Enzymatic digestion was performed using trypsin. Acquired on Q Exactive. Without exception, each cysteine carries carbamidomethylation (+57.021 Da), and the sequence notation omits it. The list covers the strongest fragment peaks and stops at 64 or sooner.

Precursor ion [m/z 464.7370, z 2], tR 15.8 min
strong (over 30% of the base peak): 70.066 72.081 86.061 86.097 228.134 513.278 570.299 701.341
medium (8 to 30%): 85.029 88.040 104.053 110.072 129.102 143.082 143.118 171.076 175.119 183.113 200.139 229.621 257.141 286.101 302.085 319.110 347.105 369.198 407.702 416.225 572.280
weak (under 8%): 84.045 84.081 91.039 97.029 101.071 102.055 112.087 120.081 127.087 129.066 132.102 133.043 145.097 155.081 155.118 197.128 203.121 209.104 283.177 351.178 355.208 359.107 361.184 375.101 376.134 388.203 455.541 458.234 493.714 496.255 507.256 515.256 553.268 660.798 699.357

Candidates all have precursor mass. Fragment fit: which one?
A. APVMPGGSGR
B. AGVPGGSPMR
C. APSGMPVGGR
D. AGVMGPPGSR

Answer D: AGVMGPPGSR. How many b and y ions does each candidate match? 2 for A, 5 for B, 1 for C and 9 for D.

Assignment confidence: 99%
Annotated peaks: imm. V at 72.08, y6 at 570.30, b3 at 228.13, y7 at 701.34, imm. P at 70.07, y5 at 513.28, a3 at 200.14, y1 at 175.12, imm. M at 104.05, y5^2 at 257.14, y4 at 416.23, internal GP-CO at 127.09, b2 at 129.07, internal GP at 155.08, a2 at 101.07, y6-NH3 at 553.27, imm. R-NH3 at 112.09, y7^2 at 351.18, y5-NH3 at 496.26